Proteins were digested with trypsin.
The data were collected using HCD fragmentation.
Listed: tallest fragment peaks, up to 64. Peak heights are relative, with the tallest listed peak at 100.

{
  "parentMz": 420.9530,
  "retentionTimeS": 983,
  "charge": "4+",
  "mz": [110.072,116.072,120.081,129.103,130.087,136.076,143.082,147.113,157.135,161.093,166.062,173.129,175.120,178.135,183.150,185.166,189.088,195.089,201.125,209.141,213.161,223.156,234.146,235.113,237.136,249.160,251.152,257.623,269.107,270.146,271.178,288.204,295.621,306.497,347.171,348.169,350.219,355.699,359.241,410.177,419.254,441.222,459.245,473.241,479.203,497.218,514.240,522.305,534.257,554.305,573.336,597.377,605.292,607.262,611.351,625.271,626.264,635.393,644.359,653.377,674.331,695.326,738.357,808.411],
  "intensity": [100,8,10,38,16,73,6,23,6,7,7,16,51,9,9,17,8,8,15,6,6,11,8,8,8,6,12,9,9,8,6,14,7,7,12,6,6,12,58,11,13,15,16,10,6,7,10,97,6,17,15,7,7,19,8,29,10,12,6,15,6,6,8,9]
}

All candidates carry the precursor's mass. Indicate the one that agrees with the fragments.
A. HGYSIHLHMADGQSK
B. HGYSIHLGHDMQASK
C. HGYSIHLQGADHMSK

A.

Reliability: near certain
Peak identities: 110.072 = immonium H | 129.103 = y1-H2O | 130.087 = y1-NH3 | 136.076 = immonium Y | 147.113 = y1 | 195.089 = b2 | 234.146 = y2 | 270.146 = b7+++ | 348.169 = b6++ | 473.241 = b8++ | 534.257 = y5 | 605.292 = y6 | 695.326 = b6 | 808.411 = b7
Looks chimeric with: GGGHTSQIYAIR [z=3] - 175.120 = y1 | 288.204 = y2 | 359.241 = y3 | 522.305 = y4 | 625.271 = b7 | 635.393 = y5 | 738.357 = b8